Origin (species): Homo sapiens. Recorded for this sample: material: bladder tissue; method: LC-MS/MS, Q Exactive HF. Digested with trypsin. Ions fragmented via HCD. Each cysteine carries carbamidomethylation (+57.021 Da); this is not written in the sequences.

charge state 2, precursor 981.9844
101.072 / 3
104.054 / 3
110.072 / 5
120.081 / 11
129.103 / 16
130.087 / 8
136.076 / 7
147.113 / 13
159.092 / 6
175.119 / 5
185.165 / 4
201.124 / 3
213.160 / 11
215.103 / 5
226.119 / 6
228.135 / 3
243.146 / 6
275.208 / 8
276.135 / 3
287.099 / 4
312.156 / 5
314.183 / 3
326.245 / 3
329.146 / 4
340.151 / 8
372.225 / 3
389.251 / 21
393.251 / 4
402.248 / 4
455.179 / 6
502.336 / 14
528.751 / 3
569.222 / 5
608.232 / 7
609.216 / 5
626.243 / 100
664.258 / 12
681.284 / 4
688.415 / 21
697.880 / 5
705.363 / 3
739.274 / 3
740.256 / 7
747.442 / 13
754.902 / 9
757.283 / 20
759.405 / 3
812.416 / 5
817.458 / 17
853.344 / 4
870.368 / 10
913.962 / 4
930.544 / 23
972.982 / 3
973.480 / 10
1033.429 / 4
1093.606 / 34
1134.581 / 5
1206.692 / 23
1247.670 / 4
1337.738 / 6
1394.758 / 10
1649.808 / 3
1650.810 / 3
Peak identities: y1 +K at 147.113; y2 +K at 275.208; y3 +N at 389.251; y4 +I at 502.336; y5 +W at 688.415; y6 +E at 817.458; y7 +L at 930.544; y8 +Y at 1093.606; y9 +L at 1206.692; y10 +M at 1337.738; y11 +G at 1394.758; y11(2+) at 697.880; y12(2+) +N at 754.902; y13(2+) +D at 812.416; b3 +[-17.0265]-QEV at 340.151; b4 +D at 455.179; b5 +N at 569.222; b6 +G at 626.243; b7 +M at 757.283; b8 +L at 870.368; b9 +Y at 1033.429; y1-18 at 129.103; y1-17 at 130.087; y3-17 at 372.225; b6-18 at 608.232; b6-17 at 609.216; b7-18 at 739.274; b7-17 at 740.256; b8-17 at 853.344; a3 at 312.156; precursor-18(2+) at 972.982; precursor-17(2+) at 973.480; internal-VD at 215.103; internal-IN at 228.135; internal-NK at 243.146; internal-DNG at 287.099; internal-VDN at 329.146; immonium Q at 101.072; immonium M at 104.054; immonium Y at 136.076; immonium W at 159.092
First choice: [-17.0265]-QEVDNGMLYLEWINKK, secure, 99%
Share of listed intensity explained: 80%
Protein's organism: Homo sapiens
Precursor neutral mass: 1961.954 Da
Residues the ladder does not order: Q1-V3